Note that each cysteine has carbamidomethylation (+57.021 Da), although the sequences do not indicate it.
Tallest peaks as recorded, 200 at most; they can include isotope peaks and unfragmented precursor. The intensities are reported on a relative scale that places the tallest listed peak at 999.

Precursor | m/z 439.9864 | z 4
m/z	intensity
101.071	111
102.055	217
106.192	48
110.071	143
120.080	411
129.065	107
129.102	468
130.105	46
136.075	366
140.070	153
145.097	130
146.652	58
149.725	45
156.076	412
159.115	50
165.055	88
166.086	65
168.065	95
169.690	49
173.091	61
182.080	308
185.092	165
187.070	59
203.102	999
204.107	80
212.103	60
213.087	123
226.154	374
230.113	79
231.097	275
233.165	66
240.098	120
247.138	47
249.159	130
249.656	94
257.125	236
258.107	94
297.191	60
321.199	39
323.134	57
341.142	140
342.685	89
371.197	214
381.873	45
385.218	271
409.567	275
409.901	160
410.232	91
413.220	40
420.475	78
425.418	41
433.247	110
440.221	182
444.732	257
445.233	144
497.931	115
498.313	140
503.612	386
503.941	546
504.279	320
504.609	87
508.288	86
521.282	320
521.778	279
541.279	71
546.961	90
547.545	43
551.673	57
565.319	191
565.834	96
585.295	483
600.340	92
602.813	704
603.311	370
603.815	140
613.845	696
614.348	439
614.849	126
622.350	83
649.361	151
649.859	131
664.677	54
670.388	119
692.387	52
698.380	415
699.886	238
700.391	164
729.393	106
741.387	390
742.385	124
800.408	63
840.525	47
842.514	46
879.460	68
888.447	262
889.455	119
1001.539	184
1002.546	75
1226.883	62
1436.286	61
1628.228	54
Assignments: {"156.076": "y1+ +H", "257.125": "y2+ +T", "129.065": "y2++", "385.218": "y3+ +K", "249.656": "y4++ +I", "342.685": "y6++ +GE", "741.387": "y7+ +G", "371.197": "y7++", "888.447": "y8+ +F", "444.732": "y8++", "1001.539": "y9+ +I", "565.319": "y10++ +K", "613.845": "y11++ +P", "409.567": "y11+++", "649.361": "y12++ +A", "433.247": "y12+++", "699.886": "y13++ +T", "231.097": "b2+ +TE", "213.087": "b2-H2O+", "341.142": "b3-H2O+", "203.102": "a2+", "145.097": "internal TA-CO", "173.091": "internal TA", "187.070": "internal GE", "212.103": "internal QT-H2O", "226.154": "internal PK", "230.113": "internal QT", "240.098": "internal EQ-H2O", "258.107": "internal EQ", "297.191": "internal APK", "101.071": "imm. Q", "102.055": "imm. E", "110.071": "imm. H", "120.080": "imm. F", "204.107": "a2+ M+1", "409.901": "y11+++ M+1", "410.232": "y11+++ M+2", "445.233": "y8++ M+1", "614.348": "y11++ M+1", "614.849": "y11++ M+2", "649.859": "y12++ M+1", "700.391": "y13++ M+1", "742.385": "y7+ M+1", "889.455": "y8+ M+1", "1002.546": "y9+ M+1"}
Candidate: TEQTAPKIFGGEIKTH
Posterior probability: 99%
Other possibilities: none
Theoretical neutral mass: 1755.9155 Da
Bond coverage: 13 of 15
From protein: Protein disulfide-isomerase (P4HB, P07237)
Taxon: Homo sapiens
Measured neutral mass: 1755.916 Da

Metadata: The sample was prepared from Homo sapiens. Note that fragmentation was by HCD.